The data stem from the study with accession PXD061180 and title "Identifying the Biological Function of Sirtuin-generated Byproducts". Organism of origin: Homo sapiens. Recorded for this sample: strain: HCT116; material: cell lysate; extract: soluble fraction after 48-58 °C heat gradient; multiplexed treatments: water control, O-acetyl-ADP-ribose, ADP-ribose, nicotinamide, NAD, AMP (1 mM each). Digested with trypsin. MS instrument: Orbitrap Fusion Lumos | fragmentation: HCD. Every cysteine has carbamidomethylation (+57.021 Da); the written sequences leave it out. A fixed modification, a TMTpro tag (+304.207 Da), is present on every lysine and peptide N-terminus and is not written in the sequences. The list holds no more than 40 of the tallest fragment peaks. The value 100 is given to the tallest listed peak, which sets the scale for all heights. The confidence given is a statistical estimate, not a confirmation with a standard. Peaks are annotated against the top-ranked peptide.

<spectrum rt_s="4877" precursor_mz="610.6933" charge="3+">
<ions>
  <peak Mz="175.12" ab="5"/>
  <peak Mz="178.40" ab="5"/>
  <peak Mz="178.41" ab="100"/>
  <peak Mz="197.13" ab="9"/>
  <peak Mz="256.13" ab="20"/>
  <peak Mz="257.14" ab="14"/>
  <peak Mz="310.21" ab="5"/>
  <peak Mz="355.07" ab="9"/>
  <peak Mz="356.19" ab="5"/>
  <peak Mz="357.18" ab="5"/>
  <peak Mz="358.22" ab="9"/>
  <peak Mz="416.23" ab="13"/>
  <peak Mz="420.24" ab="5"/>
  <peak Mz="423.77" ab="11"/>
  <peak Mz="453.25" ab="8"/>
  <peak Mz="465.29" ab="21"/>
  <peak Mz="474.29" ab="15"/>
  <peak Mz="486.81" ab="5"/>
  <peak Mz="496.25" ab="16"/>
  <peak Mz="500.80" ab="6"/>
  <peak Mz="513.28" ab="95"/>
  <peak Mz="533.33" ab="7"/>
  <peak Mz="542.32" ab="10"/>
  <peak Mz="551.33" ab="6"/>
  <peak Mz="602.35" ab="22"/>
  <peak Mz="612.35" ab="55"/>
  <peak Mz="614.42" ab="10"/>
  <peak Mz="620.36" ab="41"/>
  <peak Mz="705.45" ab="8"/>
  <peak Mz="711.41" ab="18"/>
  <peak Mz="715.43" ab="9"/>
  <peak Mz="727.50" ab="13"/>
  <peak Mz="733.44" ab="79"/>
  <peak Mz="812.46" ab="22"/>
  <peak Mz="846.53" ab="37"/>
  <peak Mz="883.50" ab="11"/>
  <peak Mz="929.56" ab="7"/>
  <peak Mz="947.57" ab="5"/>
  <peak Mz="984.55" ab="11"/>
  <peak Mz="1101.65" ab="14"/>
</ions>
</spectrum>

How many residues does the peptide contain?
It has 15 residues.

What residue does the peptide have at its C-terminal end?
Arginine, R.

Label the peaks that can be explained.
175.12: y1 +R; 416.23: y4 +PSG; 513.28: y5 +P; 257.14: y5²⁺; 612.35: y6 +V; 711.41: y7 +V; 812.46: y8 +T; 883.50: y9 +A; 984.55: y10 +T; 420.24: b1 +D; 533.33: b2 +L; 620.36: b3 +S; 733.44: b4 +L; 846.53: b5 +L; 947.57: b6 +T; 496.25: y5-NH3; 602.35: b3-H2O; 715.43: b4-H2O; 929.56: b6-H2O; 1101.65: b8-H2O; 705.45: a4; 197.13: VP internal

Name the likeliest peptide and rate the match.
DLSLLTATVVPPSGR, probability 99%

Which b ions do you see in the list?
b1, b2, b3, b4, b5 and b6.

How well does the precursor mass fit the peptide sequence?
The theoretical m/z is 610.6934, which gives an error of -0.1 ppm.

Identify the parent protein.
Filamin-A (FLNA, P21333), residues 1979 to 1993.